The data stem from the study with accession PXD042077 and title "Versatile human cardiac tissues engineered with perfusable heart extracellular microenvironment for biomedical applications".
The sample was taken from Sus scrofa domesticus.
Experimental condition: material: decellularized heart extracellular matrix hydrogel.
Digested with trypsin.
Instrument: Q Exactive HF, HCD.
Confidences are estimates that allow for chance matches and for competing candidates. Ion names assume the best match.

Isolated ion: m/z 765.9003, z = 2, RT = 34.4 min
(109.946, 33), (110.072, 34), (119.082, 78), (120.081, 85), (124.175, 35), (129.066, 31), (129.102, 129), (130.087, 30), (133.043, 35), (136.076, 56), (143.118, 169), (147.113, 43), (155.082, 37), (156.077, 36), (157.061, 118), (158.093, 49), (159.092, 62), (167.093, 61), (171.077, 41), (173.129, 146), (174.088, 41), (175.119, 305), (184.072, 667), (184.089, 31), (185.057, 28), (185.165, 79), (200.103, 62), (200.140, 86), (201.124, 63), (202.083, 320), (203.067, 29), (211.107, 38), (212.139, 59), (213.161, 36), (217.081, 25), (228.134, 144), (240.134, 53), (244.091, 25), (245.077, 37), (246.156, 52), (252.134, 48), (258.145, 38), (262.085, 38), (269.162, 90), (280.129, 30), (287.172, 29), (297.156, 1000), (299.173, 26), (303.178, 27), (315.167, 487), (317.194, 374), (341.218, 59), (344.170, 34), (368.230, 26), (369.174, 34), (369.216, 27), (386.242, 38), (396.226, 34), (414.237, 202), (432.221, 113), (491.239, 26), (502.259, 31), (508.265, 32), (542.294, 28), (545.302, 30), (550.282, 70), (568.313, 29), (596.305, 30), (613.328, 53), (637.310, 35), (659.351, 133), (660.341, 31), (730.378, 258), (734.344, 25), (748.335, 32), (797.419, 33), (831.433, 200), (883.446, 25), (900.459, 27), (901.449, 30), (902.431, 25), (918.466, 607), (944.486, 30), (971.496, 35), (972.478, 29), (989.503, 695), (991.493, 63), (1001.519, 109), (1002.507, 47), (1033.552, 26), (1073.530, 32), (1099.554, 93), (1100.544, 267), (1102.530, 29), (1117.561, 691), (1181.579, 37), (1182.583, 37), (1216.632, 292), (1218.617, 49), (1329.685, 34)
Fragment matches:
y1: 175.119
y2: 246.156
y3: 317.194
y4: 432.221
y5: 545.302
y6: 659.351
y8: 831.433
y9: 918.466
y10: 989.503
y11: 1117.561
y12: 1216.632
b2: 202.083
b3: 315.167
b4: 414.237
b5: 542.294
b6: 613.328
y1-NH3: 158.093
y9-H2O: 900.459
y10-H2O: 971.496
y10-NH3: 972.478
y11-NH3: 1100.544
y11-H2O^2: 550.282
b2-H2O: 184.072
b3-H2O: 297.156
b4-H2O: 396.226
b6-NH3: 596.305
a2: 174.088
a3: 287.172
a4: 386.242
internal SL-CO: 173.129
internal LV-CO: 185.165
internal QA: 200.103
internal VQ-CO: 200.140
internal SL: 201.124
internal LV: 213.161
internal VQ: 228.134
internal VQA: 299.173
internal LVQ: 341.218
Sequence: [Carbamidomethyl]-GSLVQASTANLDAAR (prob. 0.70); alternatively something unlisted (prob. 0.30)